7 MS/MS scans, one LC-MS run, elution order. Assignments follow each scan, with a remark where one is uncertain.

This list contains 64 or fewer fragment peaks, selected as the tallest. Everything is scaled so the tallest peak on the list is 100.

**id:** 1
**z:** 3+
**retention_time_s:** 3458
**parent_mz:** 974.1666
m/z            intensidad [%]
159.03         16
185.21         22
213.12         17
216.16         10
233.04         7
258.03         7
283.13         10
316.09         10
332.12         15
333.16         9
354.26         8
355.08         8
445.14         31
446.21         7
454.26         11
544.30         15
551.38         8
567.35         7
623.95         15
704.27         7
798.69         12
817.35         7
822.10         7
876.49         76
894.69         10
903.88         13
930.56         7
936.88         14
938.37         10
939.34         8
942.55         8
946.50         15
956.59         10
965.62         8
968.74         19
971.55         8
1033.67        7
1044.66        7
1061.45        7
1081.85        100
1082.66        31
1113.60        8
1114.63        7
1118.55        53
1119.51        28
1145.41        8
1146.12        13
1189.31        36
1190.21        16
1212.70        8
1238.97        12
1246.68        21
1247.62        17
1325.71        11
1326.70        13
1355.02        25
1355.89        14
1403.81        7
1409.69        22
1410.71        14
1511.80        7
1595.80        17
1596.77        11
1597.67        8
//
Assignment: LVCEVSKPGAEVIWYKGDEEIIETGR
Conf.: probable
Taxon: Homo sapiens
Fragment assignments: y3 333.16, y7 817.35, y8 946.50, y9 1061.45, y10 1118.55, y11 1246.68, y11^2 623.95, y12 1409.69, y13 1595.80, y13^2 798.69, y19^2 1081.85, y20^2 1145.41, y21^2 1189.31, y22^2 1238.97, y24^2 1355.02, y25^3 936.88, b2 213.12, b4 445.14, b5 544.30, b11 1113.60, b12 1212.70, b13 1325.71, b14 1511.80, b17^2 930.56, a2 185.21, imm W 159.03, b4 isotope 446.21, y10 isotope 1119.51, y11 isotope 1247.62, y12 isotope 1410.71, y13 isotope 1596.77

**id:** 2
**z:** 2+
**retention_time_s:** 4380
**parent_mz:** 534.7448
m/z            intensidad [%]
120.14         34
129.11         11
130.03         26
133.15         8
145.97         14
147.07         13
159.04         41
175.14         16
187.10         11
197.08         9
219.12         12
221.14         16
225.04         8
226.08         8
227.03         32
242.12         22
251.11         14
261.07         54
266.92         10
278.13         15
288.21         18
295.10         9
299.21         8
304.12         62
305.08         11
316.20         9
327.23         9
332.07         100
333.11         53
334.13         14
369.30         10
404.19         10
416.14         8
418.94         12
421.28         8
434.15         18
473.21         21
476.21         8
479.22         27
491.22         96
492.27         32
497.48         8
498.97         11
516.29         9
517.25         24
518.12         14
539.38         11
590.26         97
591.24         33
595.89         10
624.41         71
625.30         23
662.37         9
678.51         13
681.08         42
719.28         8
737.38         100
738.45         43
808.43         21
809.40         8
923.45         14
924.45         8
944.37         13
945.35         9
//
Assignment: [+42.0106]-CDAFVGTWK
Conf.: probable
Taxon: Homo sapiens
Fragment assignments: y1 147.07, y3 434.15, y4 491.22, y5 590.26, y6 737.38, y6^2 369.30, y7 808.43, y8 923.45, b1 145.97, b2 261.07, b3 332.07, b4 479.22, y1-H2O 129.11, y1-NH3 130.03, y3-H2O 416.14, y4-H2O 473.21, a3 304.12, imm F 120.14, imm W 159.04, y4 isotope 492.27, y5 isotope 591.24, y6 isotope 738.45, y7 isotope 809.40, y8 isotope 924.45

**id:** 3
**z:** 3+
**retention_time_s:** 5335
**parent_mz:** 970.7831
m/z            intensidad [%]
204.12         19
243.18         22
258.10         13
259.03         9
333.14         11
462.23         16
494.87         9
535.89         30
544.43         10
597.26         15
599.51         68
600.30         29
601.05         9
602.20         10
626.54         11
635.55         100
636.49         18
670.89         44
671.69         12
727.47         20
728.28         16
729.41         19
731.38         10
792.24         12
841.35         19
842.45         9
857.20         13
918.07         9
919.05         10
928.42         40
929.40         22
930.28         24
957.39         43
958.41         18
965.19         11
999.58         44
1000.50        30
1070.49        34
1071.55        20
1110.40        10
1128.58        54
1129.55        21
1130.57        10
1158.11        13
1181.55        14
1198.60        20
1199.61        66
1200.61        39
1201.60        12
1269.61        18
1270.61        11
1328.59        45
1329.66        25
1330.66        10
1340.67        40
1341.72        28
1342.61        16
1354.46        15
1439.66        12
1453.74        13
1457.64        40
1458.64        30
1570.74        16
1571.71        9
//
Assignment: [-17.0265]-QVEQEKCELQAALEEAEASLEHEEGK
Conf.: uncertain
Lower-ranked matches: [-17.0265]-QVEQEKCEIQAALEEAEASLEHEEGK (uncertain)
The sequence fits with Ile and with Leu.
Fragment assignments for the leading candidate: y2 204.12, y3 333.14, y4 462.23, y5 599.51, y7 841.35, y8 928.42, y9 999.58, y10 1128.58, y11 1199.61, y12 1328.59, y13 1457.64, y14 1570.74, y16^2 857.20, b5 597.26, b8 957.39, b9 1070.49, b9^2 535.89, b10 1198.60, b11 1269.61, b11^2 635.55, b12 1340.67, b12^2 670.89, b13 1453.74, b13^2 727.47, b14^2 792.24, b24^2 1354.46, y13-H2O 1439.66, y13^2 or y20^3 729.41, b10-NH3 or y11-H2O 1181.55, parent-H2O^3 965.19, y7 isotope 842.45, y8 isotope 929.40, b8 isotope 958.41, y9 isotope 1000.50, b9 isotope 1071.55, y10 isotope 1129.55, y11 isotope 1200.61, b11 isotope 1270.61, y12 isotope 1329.66, b12 isotope 1341.72, y13 isotope 1458.64, y14 isotope 1571.71

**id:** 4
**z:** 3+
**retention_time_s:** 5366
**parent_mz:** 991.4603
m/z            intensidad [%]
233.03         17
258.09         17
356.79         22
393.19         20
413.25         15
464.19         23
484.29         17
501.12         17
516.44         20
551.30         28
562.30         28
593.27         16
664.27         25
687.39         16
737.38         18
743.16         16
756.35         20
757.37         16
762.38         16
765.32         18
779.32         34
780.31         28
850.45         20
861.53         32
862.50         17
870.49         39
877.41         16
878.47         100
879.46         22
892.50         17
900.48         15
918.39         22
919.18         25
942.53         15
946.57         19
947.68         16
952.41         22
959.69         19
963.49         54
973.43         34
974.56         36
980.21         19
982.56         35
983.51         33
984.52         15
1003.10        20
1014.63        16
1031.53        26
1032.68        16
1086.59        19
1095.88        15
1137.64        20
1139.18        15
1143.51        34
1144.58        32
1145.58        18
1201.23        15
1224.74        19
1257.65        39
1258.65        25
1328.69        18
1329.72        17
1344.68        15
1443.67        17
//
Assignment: MTEAEVEQLLAGQEDANGCINYEAFVK
Conf.: probable
Taxon: Homo sapiens
Fragment assignments: y3 393.19, y4 464.19, y5 593.27, y6 756.35, y7 870.49, y8 983.51, y9 1086.59, y10 1143.51, y11 1257.65, y12 1328.69, y13 1443.67, b2 233.03, b5 562.30, b8 918.39, b9 1031.53, b9^2 516.44, b14^2 765.32, b8-H2O 900.48, a7 762.38, y8 isotope 984.52, b9 isotope 1032.68, y11 isotope 1258.65, y12 isotope 1329.72

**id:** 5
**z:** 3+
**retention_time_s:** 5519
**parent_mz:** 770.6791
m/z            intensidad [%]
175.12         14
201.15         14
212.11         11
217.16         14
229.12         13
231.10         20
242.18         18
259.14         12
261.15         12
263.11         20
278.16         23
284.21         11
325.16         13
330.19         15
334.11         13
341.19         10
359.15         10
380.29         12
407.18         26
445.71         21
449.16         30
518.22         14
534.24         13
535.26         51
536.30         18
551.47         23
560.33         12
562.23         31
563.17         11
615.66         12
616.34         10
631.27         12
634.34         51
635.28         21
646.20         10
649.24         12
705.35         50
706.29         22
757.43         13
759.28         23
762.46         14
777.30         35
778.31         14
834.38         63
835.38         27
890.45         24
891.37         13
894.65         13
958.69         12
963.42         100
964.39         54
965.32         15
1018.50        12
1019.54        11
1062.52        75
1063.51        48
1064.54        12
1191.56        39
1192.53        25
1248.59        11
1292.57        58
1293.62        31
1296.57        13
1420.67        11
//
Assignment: M[+15.9949]DADLSQLQTEVEEAVQECR
Conf.: probable
Taxon: Homo sapiens
Fragment assignments: y1 175.12, y2 278.16, y3 407.18, y4 535.26, y5 634.34, y6 705.35, y7 834.38, y8 963.42, y9 1062.52, y10 1191.56, y11 1292.57, y12 1420.67, b2 263.11, b3 334.11, b4 449.16, b5 562.23, b6 649.24, b7 777.30, b8 890.45, b9 1018.50, b10^2 560.33, b11 1248.59, y2-NH3 261.15, y4-NH3 518.22, b6-H2O 631.27, b7-H2O 759.28, b10-H2O^2 551.47, a5 534.24, y4 isotope 536.30, b5 isotope 563.17, y5 isotope 635.28, y6 isotope 706.29, b7 isotope 778.31, y7 isotope 835.38, b8 isotope 891.37, y8 isotope 964.39, y9 isotope 1063.51, y10 isotope 1192.53, y11 isotope 1293.62

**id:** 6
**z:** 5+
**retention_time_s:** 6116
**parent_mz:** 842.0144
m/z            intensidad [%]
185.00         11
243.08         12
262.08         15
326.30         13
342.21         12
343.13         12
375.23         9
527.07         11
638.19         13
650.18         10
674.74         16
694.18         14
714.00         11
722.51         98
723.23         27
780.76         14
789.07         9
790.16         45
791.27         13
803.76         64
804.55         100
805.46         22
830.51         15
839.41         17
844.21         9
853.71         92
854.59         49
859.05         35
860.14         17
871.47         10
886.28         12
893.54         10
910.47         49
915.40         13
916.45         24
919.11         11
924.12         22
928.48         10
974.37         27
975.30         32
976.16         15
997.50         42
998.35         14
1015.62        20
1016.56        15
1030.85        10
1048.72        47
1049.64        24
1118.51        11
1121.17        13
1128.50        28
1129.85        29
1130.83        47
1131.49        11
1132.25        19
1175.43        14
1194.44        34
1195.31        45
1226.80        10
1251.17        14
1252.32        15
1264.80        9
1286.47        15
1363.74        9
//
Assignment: WRPPDHIGAAGLDGYVLEYCFEGTEDWIVANKDLIDK
Conf.: probable
Fragment assignments: y2 262.08, y3 375.23, y8 916.45, y9 1015.62, y10 1128.50, y14^2 830.51, y15^2 859.05, y18^2 1048.72, y19^2 1129.85, y20^2 1194.44, y21^2 1251.17, b14^2 722.51, b15^2 803.76, b16^2 853.71, b18^2 974.37, b18^3 650.18, y17^2 or y9-H2O 997.50, y19-H2O^2 or b30^3 1121.17, y9 isotope 1016.56

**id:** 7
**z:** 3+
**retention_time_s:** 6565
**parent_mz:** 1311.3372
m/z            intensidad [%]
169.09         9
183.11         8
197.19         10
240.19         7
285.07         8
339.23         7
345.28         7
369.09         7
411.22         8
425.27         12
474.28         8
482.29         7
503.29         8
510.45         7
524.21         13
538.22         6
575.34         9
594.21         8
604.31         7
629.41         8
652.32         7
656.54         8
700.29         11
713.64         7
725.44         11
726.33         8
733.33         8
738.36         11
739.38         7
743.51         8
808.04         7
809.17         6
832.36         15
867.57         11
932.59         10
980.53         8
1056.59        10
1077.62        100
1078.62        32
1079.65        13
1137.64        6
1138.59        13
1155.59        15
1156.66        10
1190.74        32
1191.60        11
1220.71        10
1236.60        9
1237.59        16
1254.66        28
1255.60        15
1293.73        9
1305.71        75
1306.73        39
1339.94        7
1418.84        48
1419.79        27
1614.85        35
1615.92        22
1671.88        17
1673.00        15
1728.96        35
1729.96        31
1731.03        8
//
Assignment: NAVGSISNPSEVVGPITCIDSYGGPVIDLPLEYTEVVK
Conf.: probable
Taxon: Homo sapiens
Fragment assignments: y3 345.28, y4 474.28, y5 575.34, y6 738.36, y7 867.57, y8 980.53, y9 1077.62, y10 1190.74, y11 1305.71, y12 1418.84, y14 1614.85, y14^2 808.04, y15 1671.88, y16 1728.96, y25^2 1339.94, b3 285.07, b7 629.41, b8 743.51, b11 1056.59, b13 1254.66, b14^2 656.54, b2-NH3 169.09, b5-H2O 411.22, b6-H2O 524.21, b8-H2O 725.44, b12-H2O 1137.64, b12-NH3 1138.59, b13-H2O 1236.60, b13-NH3 1237.59, b14-H2O 1293.73, b12 or y21^2 1155.59, y6 isotope 739.38, y9 isotope 1078.62, y10 isotope 1191.60, b13 isotope 1255.60, y11 isotope 1306.73, y12 isotope 1419.79, y14 isotope 1615.92, y15 isotope 1673.00

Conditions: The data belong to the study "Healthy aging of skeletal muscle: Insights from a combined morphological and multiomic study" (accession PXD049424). Source species: Homo sapiens. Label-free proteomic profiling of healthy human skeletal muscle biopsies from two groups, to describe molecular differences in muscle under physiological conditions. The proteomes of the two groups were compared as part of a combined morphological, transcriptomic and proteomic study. Experimental condition: material: skeletal muscle biopsy; clinical group: healthy (no neuromuscular disorder); extract: whole tissue protein lysate, tryptic digest. The digest was prepared with trypsin. Instrument = Orbitrap Fusion Lumos; fragmentation = HCD. Fragment tolerance: 0.5 m/z.